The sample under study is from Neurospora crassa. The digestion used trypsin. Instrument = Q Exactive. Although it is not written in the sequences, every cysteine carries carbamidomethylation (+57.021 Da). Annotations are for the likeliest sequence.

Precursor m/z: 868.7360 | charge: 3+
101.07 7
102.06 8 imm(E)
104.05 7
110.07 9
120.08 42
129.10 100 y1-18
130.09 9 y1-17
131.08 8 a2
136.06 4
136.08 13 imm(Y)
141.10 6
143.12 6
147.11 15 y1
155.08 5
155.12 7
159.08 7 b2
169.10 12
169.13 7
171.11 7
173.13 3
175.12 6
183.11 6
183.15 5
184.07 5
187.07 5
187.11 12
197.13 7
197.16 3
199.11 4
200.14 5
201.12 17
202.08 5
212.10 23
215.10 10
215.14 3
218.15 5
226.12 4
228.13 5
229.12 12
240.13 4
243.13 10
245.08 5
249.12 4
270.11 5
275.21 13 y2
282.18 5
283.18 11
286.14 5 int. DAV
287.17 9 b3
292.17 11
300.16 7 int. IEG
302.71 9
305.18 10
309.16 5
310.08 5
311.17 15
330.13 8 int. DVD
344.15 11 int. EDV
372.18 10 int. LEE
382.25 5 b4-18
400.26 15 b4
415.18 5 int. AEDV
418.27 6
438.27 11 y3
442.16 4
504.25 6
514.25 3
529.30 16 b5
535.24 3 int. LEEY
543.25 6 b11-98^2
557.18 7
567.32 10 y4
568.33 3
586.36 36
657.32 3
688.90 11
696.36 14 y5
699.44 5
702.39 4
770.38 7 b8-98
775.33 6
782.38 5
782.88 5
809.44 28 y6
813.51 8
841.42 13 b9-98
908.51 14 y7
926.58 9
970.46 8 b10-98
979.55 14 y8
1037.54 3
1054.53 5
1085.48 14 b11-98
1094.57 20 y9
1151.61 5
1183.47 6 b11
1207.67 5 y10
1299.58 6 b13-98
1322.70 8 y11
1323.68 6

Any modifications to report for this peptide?
Yes. What should be reported: phosphorylation on S7.

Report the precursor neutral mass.
2603.186 Da, obtained as 3 × (m/z − 1.00728).

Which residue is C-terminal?
Lysine [K].

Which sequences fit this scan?
SAKIEGS(+79.97)DAEDVDLDAVLEEYKK
Assignment confidence: confident
Lower-ranked matches: none in contention